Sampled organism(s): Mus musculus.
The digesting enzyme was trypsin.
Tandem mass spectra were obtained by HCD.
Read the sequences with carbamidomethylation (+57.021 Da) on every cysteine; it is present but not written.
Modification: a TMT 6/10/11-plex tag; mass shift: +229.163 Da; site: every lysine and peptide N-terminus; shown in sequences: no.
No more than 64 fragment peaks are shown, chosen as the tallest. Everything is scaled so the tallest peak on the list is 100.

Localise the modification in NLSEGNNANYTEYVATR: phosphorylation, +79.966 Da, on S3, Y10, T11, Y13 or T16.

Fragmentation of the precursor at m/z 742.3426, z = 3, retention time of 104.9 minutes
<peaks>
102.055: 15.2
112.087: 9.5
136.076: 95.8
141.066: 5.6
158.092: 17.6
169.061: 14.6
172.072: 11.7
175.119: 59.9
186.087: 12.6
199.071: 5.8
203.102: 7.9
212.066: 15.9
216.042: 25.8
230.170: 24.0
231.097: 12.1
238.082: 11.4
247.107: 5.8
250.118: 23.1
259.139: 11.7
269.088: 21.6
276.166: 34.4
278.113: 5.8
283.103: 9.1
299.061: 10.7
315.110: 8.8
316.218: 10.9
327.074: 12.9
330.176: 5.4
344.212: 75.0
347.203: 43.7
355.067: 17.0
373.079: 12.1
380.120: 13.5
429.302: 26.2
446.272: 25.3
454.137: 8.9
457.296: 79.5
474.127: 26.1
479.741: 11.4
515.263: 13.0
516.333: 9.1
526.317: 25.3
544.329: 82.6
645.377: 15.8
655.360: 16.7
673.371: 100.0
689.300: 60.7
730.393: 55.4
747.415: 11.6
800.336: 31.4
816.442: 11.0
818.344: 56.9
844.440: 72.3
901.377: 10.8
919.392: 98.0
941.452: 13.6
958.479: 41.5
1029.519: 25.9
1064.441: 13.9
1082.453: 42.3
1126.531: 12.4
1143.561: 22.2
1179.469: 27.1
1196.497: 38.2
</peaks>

The peptide is NLSEGNNANYTEY[Phospho]VATR, with the modification on Y13. y5 at 689.300 and y6 at 818.344 can be matched with the modification on Y13, but not with it on T11. Y13 accounts for y5 at 689.300, y6 at 818.344 and y7 at 919.392, which Y10 cannot do. Take y2 at 276.166, y3 at 347.203 and y4 at 446.272: this evidence fits Y13 and not T16.

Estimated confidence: almost certain
Identified fragments: 673.371 = b4, 919.392 = y7, 136.076 = immonium Y, 544.329 = b3, 457.296 = b2, 344.212 = b1, 844.440 = b6, 689.300 = y5, 175.119 = y1, 818.344 = y6, 730.393 = b5, 347.203 = y3, 1082.453 = y8, 958.479 = b7, 1196.497 = y9, 276.166 = y2, 800.336 = y6-18, 1179.469 = y9-17, 429.302 = a2, 474.127 = internal TEY[Phospho], 1029.519 = b8, 216.042 = immonium Y(ph), 526.317 = b3-18, 446.272 = y4, 230.170 = intact tag, 250.118 = internal NY-28, 1143.561 = b9, 158.092 = y1-17, 355.067 = internal EY[Phospho]-18, 655.360 = b4-18, 645.377 = a4, 102.055 = immonium E, 1064.441 = y8-18, 941.452 = b7-17, 186.087 = internal NA, 1126.531 = b9-17, 373.079 = internal EY[Phospho], 231.097 = internal TE, 259.139 = y2-17, 172.072 = internal GN, 816.442 = a6, 316.218 = a1, 901.377 = y7-18, 112.087 = immonium R-17, 516.333 = a3, 203.102 = internal TE-28, 278.113 = internal NY, 330.176 = y3-17